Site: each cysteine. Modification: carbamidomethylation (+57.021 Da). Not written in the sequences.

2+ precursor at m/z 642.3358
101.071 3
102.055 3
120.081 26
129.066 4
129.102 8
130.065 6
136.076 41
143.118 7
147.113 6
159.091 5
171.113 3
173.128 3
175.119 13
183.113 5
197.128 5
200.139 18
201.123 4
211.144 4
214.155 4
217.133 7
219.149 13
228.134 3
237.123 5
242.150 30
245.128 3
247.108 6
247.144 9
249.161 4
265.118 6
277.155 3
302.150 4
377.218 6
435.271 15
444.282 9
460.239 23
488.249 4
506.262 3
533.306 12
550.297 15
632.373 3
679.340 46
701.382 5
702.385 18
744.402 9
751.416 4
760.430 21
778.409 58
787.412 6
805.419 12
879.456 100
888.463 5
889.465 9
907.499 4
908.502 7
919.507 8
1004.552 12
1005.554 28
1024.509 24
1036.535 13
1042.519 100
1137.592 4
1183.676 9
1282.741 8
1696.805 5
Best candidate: AGIYTVEDFLR, 99%
Modified residues: none; Molecular formula: C59H90N14O18; Explained intensity: 62%; Protein match: Calmodulin-binding protein 60 D (LOC107760446, A0A1S3X1W4); Protein positions: 274-284; Order not shown by the fragments: A1-G2, F9-L10
Fragment matches: 879.46: y7+, 1042.52: y8+, 778.41: y6+, 679.34: y5+, 136.08: imm Y, 242.15: b3+, 120.08: imm F, 1024.51: y8-H2O+, 550.30: y4+, 435.27: y3+, 175.12: y1+, 143.12: int GI-CO, 265.12: int YT, 247.11: int YT-H2O, 237.12: int YT-CO, 183.11: int TV-H2O, 249.16: int IY-CO, 1137.59: y9-H2O+, 129.07: b2+, 488.25: b5-H2O+, 201.12: int TV, 214.16: a3+, 277.16: int IY, 171.11: int GI, 101.07: a2+, 102.06: imm E, 173.13: int TV-CO, 506.26: b5+

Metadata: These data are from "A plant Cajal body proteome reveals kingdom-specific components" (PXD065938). The sample analysed here came from Nicotiana benthamiana. The sample: material: leaf nuclear fractions and isolated Cajal bodies; extract: fluorescence-activated sorted nuclei and particles, crosslink reversed; method: label-free, Orbitrap Exploris 480, top20 HCD; pooled peak list. For digestion, trypsin was used. The peak lists were processed by MaxQuant, which moves fragments of known charge to their 1+ m/z.